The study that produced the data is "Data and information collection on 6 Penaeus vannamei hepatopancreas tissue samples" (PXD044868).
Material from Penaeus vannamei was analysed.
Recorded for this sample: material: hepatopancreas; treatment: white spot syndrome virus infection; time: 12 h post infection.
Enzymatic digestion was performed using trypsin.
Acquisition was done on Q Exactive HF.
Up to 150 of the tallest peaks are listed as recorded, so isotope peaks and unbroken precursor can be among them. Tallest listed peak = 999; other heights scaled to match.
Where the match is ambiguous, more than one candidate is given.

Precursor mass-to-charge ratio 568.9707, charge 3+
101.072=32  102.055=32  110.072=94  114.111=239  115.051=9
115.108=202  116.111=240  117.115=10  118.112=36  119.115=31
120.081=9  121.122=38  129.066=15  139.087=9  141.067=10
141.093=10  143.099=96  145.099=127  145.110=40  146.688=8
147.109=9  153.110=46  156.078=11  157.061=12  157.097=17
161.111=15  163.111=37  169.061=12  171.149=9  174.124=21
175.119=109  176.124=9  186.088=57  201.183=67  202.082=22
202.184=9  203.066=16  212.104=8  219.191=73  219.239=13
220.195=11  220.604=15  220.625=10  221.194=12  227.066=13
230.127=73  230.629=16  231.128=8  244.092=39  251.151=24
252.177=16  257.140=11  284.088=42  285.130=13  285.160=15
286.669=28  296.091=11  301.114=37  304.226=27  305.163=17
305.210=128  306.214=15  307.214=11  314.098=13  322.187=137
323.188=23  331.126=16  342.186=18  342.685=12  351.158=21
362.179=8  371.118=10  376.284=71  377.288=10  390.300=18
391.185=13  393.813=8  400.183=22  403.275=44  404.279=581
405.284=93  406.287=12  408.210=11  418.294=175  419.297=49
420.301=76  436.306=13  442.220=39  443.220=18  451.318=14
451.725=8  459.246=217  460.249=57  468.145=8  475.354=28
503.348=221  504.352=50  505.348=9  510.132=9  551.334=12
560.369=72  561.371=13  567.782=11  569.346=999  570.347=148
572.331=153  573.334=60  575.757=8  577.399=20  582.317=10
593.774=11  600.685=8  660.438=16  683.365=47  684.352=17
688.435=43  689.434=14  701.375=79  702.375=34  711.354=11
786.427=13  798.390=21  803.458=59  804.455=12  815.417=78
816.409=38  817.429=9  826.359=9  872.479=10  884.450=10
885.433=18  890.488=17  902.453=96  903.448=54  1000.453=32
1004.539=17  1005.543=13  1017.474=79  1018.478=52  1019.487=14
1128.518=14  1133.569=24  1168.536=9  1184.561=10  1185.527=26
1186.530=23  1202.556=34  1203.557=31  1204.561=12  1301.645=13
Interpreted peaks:
* 175.119 = y1 +R
* 322.187 = y2 +F
* 459.246 = y3 +H
* 230.127 = y3^2+
* 572.331 = y4 +I
* 286.669 = y4^2+
* 701.375 = y5 +E
* 815.417 = y6 +N
* 408.210 = y6^2+
* 902.453 = y7 +S
* 451.725 = y7^2+
* 1017.474 = y8 +D
* 1202.556 = y10 +GQ
* 404.279 = b1 +[iTRAQ8plex]-V
* 503.348 = b2 +V
* 560.369 = b3 +G
* 688.435 = b4 +Q
* 803.458 = b5 +D
* 890.488 = b6 +S
* 1004.539 = b7 +N
* 1133.569 = b8 +E
* 305.163 = y2-NH3
* 442.220 = y3-NH3
* 683.365 = y5-H2O
* 684.352 = y5-NH3
* 342.186 = y5-H2O^2+
* 798.390 = y6-NH3
* 885.433 = y7-NH3
* 1000.453 = y8-NH3
* 1128.518 = y9-NH3
* 1185.527 = y10-NH3
* 786.427 = b5-NH3
* 872.479 = b6-H2O
* 376.284 = a1
* 475.354 = a2
* 660.438 = a4
* 157.097 = internal VG
* 186.088 = internal GQ
* 202.082 = internal SN
* 203.066 = internal DS
* 244.092 = internal QD
* 251.151 = internal IH
* 301.114 = internal GQD
* 331.126 = internal QDS
* 400.183 = internal VGQD
* 101.072 = Imm-Q
* 102.055 = Imm-E
* 110.072 = Imm-H
* 114.111 = tag reporter
* 115.108 = tag reporter
* 116.111 = tag reporter
* 117.115 = tag reporter
* 118.112 = tag reporter
* 119.115 = tag reporter
* 121.122 = tag reporter
* 176.124 = y1 iso1
* 230.629 = y3^2+ iso1
* 231.128 = y3^2+ iso2
* 323.188 = y2 iso1
* 342.685 = y5-H2O^2+ iso1
* 377.288 = a1 iso1
* 405.284 = b1 iso1
* 406.287 = b1 iso2
* 443.220 = y3-NH3 iso1
* 460.249 = y3 iso1
* 504.352 = b2 iso1
* 561.371 = b3 iso1
* 573.334 = y4 iso1
* 689.434 = b4 iso1
* 702.375 = y5 iso1
* 804.455 = b5 iso1
* 903.448 = y7 iso1
* 1005.543 = b7 iso1
* 1018.478 = y8 iso1
* 1019.487 = y8 iso2
* 1186.530 = y10-NH3 iso1
* 1203.557 = y10 iso1
* 1204.561 = y10 iso2
Proposed peptides: {"[iTRAQ8plex]-VVGQDSNEIHFR": 0.99}
Modifications: an iTRAQ 8-plex tag on the N-terminus
Precursor error: +0.3 ppm
Share of listed intensity explained: 61%
Species: Penaeus vannamei